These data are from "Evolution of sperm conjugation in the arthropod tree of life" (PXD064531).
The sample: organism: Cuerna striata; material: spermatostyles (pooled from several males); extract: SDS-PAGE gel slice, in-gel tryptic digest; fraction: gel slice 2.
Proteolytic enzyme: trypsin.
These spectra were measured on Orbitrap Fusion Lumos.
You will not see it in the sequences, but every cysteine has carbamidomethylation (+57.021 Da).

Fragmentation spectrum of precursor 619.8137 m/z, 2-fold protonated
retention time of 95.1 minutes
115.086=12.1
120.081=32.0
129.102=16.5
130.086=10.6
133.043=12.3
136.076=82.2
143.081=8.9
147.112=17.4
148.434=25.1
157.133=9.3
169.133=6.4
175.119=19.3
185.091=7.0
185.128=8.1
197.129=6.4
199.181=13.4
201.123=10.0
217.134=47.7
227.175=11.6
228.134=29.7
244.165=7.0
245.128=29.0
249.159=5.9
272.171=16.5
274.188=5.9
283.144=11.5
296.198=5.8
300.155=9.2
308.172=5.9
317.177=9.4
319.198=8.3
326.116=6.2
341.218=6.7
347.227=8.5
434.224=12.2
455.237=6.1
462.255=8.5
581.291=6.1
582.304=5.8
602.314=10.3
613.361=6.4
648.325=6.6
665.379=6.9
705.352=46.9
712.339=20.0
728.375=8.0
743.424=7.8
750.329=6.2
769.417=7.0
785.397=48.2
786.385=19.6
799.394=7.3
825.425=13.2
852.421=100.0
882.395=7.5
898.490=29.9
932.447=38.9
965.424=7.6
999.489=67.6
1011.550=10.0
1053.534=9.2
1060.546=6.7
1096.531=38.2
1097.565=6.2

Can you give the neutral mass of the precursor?
It is 1237.613 Da, since (m/z − 1.00728) × 2 gives that value.

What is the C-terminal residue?
Residue: lysine (K).

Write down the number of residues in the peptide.
11 amino acid residues.

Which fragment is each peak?
147.112 = y1+ +K, 347.227 = y3+ +SL, 462.255 = y4+ +D, 648.325 = y5+ +W, 705.352 = y6+ +G, 852.421 = y7+ +F, 999.489 = y8+ +F, 1096.531 = y9+ +P, 143.081 = b2+ +AA, 129.102 = y1-H2O+, 130.086 = y1-NH3+, 115.086 = a2+, 120.081 = immonium F

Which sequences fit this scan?
#1 AAPFFGWDSLK	99%